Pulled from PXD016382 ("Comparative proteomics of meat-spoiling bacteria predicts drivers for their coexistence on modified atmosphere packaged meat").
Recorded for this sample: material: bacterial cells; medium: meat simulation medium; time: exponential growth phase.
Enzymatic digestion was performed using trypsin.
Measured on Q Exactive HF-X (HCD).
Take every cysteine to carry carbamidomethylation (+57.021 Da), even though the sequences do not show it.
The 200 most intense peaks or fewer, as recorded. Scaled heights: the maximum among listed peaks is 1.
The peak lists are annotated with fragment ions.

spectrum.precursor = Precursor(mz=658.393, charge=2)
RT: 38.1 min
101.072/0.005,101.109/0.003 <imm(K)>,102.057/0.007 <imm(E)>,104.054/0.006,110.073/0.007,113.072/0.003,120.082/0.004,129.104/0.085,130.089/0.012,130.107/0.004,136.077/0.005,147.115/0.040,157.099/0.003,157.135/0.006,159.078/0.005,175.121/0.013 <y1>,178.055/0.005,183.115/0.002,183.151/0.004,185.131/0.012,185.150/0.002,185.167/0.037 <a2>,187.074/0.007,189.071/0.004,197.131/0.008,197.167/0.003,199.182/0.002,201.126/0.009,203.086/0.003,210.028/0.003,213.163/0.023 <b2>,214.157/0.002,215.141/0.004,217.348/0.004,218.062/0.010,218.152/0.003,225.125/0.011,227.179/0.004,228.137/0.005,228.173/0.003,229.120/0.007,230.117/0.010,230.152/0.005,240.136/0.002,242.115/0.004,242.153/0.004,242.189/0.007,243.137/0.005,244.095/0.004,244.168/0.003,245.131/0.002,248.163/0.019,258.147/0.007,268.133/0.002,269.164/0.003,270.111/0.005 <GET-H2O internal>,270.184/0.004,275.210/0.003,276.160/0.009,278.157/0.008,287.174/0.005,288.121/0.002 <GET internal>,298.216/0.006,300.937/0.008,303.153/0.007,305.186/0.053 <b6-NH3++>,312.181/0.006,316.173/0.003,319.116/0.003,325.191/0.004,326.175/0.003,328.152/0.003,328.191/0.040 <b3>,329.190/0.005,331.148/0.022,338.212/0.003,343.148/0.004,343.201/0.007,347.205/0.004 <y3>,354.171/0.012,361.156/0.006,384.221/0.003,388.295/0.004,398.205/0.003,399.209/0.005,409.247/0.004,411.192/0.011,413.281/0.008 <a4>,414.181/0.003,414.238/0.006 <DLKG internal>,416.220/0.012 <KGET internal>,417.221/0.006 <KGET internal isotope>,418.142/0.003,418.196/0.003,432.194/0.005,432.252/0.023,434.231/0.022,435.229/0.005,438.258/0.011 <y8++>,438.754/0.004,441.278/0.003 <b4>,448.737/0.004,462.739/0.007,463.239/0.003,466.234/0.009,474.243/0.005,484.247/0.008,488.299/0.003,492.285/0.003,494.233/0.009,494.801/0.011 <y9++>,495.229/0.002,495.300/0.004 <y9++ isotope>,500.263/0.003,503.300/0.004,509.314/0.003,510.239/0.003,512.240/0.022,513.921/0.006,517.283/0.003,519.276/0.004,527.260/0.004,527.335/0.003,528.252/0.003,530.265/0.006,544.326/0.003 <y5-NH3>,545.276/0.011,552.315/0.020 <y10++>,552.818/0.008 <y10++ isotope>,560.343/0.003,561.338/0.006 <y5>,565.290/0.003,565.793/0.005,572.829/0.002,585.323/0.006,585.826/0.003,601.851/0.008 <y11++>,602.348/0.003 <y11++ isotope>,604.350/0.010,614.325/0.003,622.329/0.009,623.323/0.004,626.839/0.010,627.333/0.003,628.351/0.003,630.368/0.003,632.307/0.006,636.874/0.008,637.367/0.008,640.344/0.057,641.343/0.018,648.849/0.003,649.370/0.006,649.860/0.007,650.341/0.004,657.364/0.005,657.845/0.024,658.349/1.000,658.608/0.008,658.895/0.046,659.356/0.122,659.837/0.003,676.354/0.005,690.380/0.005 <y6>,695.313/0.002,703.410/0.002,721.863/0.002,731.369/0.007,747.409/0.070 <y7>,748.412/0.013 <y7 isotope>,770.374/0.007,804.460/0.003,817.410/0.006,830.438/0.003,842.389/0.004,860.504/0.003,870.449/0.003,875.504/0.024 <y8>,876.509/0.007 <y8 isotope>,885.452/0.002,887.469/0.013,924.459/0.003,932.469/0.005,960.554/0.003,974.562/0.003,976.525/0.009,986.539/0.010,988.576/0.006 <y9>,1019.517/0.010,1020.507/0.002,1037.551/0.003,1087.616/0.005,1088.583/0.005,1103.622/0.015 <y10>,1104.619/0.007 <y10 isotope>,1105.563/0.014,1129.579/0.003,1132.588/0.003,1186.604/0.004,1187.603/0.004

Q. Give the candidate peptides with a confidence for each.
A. LVDLKGETIATR (firm, 99%)

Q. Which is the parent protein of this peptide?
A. tRNA-dihydrouridine synthase (CKN69_09300, A0A2R8A3F0, Carnobacterium divergens), residues 268 to 279; it is shared, with other genes numbering 1.